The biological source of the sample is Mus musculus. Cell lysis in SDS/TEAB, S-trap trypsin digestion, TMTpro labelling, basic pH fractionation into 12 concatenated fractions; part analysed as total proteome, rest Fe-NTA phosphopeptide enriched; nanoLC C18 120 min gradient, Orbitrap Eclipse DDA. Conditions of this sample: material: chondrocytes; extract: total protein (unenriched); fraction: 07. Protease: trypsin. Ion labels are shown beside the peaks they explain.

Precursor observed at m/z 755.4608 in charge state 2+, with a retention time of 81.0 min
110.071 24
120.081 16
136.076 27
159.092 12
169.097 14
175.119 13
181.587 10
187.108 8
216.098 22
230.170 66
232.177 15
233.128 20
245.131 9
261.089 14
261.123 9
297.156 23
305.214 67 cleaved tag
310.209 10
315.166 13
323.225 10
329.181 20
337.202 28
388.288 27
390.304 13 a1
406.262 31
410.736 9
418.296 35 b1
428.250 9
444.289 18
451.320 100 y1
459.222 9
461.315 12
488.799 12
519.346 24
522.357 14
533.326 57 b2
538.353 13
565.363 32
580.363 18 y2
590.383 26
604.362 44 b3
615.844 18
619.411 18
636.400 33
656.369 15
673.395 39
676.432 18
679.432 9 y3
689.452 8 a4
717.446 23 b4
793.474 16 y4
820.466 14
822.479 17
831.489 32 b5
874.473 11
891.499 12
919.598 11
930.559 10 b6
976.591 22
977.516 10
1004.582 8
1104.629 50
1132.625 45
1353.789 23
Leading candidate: [+304.2071]-LDAINVEK[+304.2071] (99%)
Theoretical neutral mass: 1508.9059 Da
Explained intensity: 31%
Backbone bonds with an ion: 7 of 7
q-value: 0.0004
Residues the ladder does not order: none